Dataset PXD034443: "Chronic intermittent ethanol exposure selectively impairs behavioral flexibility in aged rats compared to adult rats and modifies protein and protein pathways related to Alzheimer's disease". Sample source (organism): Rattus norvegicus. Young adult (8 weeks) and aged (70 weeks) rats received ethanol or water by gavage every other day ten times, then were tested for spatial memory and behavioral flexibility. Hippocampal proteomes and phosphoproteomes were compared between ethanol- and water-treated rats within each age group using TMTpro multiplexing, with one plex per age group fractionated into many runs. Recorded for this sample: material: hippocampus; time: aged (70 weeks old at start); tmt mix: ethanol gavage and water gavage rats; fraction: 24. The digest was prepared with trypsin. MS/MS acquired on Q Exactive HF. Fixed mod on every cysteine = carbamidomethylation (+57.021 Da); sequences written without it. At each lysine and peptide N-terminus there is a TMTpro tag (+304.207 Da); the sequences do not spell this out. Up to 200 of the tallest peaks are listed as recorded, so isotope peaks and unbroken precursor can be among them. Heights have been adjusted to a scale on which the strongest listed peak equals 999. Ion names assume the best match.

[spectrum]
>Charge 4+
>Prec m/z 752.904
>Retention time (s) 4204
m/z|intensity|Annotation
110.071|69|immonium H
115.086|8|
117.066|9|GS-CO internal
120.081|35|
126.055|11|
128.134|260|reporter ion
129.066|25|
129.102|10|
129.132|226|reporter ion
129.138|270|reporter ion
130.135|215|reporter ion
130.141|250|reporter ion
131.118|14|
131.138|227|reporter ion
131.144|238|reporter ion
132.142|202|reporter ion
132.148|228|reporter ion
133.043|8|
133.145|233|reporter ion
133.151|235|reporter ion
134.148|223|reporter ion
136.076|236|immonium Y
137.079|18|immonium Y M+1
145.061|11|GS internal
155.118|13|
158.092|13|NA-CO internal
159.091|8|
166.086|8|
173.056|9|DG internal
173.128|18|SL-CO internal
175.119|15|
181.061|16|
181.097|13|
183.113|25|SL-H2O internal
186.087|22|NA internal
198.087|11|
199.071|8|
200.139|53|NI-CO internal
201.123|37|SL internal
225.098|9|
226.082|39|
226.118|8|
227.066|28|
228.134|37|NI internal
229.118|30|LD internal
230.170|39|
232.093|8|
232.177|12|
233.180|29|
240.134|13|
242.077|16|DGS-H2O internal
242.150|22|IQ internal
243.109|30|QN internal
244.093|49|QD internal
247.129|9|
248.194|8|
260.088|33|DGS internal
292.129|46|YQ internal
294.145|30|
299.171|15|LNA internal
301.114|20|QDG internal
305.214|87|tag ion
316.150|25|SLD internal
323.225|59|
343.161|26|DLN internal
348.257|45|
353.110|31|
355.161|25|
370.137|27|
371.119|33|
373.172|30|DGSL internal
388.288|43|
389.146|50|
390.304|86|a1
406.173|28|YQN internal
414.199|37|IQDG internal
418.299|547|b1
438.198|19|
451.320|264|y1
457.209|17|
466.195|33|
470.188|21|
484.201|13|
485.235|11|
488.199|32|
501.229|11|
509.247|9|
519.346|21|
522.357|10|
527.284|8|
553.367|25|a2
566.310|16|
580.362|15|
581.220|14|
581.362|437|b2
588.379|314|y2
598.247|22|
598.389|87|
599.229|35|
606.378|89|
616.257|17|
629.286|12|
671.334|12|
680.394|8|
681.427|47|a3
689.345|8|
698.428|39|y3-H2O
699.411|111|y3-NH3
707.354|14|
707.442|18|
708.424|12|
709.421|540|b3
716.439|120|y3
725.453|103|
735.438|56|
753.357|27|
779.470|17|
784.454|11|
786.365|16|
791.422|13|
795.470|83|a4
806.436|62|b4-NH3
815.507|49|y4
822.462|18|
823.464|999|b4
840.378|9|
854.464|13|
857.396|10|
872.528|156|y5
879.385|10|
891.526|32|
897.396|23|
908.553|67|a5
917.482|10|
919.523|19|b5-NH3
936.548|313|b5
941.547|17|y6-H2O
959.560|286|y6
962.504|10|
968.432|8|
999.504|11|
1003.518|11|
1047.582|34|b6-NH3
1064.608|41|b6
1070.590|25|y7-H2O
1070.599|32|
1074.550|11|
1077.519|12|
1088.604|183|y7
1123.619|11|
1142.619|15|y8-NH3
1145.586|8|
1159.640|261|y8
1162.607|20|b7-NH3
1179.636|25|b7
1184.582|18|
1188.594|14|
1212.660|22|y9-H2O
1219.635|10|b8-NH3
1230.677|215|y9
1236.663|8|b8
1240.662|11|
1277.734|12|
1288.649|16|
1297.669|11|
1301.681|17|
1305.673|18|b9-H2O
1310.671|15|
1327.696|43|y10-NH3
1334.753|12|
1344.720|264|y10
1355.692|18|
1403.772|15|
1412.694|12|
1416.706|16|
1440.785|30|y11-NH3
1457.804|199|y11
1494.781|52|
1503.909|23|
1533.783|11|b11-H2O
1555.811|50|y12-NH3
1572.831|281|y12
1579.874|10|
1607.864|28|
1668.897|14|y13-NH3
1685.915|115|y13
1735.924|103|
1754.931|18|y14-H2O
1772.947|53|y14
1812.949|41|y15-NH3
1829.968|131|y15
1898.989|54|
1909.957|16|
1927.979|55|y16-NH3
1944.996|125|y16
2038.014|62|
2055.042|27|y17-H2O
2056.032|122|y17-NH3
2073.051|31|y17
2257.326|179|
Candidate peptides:
1. IYQNIQDGSLDLNAAESGVQHK | very strong
Chemical formula: C118[13C]14H212N32[15N]4O43
Theoretical neutral mass: 3007.5860 Da
Explained intensity: 81%
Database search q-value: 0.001
Protein match: Ras-related protein Rab-14 (Rab14, P61107)
Location: 172-193
Species: Rattus norvegicus